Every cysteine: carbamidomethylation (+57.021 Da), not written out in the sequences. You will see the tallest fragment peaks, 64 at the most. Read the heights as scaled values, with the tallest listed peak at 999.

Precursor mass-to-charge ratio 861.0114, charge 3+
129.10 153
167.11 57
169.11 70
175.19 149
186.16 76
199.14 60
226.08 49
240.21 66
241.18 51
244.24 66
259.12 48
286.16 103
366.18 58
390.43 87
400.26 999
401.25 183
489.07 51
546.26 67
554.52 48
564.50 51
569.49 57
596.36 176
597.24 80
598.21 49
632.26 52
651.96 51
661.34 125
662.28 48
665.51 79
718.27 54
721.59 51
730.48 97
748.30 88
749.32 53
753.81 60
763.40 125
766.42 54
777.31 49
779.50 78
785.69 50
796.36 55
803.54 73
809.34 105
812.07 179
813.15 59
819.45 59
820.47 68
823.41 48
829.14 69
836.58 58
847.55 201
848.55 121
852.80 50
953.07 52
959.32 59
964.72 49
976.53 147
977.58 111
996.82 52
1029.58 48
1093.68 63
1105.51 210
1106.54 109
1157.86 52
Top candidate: REPYDSVEESS(+79.97)ESENS(+79.97)PVPQR (0.40); else REPYDSVEES(+79.97)SESENS(+79.97)PVPQR (0.35); else REPYDSVEESSES(+79.97)ENS(+79.97)PVPQR (0.20)
Protein match: Protein piccolo (PCLO, Q9Y6V0)
Residues: 1507-1527
Measured neutral mass: 2580.012 Da
Interpreted peaks (first sequence): y1 175.19 | y3 400.26 | y5 596.36 | y6 763.40 | y13²⁺ 803.54 | b2 286.16 | b4 546.26 | b5 661.34 | b6 748.30 | b7 847.55 | b8 976.53 | b9 1105.51 | b14²⁺ 852.80 | y6-H3PO4 665.51 | y7-H3PO4 779.50 | y7-H3PO4²⁺ 390.43 | b3-NH3 366.18 | a1 129.10 | y3 isotope 401.25 | y5 isotope 597.24 | b5 isotope 662.28 | b6 isotope 749.32 | b7 isotope 848.55 | b8 isotope 977.58 | b9 isotope 1106.54

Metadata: Sample species: Homo sapiens. Sample details: material: fresh frozen brain tissue; clinical group: normal brain. Spectra from Orbitrap Fusion Lumos. Fragment masses are of low resolution, good to about 0.5 m/z.